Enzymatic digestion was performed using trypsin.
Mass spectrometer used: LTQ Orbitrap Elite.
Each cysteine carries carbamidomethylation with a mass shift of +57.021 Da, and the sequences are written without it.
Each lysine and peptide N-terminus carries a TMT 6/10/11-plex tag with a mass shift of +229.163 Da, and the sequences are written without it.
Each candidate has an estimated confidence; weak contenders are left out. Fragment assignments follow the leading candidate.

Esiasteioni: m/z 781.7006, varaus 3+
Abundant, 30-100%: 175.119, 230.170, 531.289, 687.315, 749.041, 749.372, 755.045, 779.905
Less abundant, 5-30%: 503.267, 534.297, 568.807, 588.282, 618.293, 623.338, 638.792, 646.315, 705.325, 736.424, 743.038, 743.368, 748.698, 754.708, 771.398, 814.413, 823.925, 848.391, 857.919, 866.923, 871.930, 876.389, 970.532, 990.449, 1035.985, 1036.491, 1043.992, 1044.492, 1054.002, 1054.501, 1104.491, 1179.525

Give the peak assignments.
y1 = 175.119; y4 = 531.289; y5 = 646.315; y8 = 990.449; y9 = 1104.491; y11^2 = 779.905; b3 = 503.267; b4 = 618.293; y11-NH3^2 = 771.398; y12-H3PO4^2 = 814.413; y13-H3PO4^2 = 871.930; b5-H3PO4 = 687.315; b12-H3PO4^2 = 857.919; precursor-H3PO4^3 = 749.041; cleaved tag = 230.170; precursor-H3PO4^3 isotope = 749.372

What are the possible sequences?
GTDDS(ph)PKNSQEDLQDR (very strong)

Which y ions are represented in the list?
y1, y4, y5, y8, y9 and y11.

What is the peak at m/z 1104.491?
The annotation at m/z 1104.491 is y9, which stands for the last 9 residues (NSQEDLQDR), charge 1+.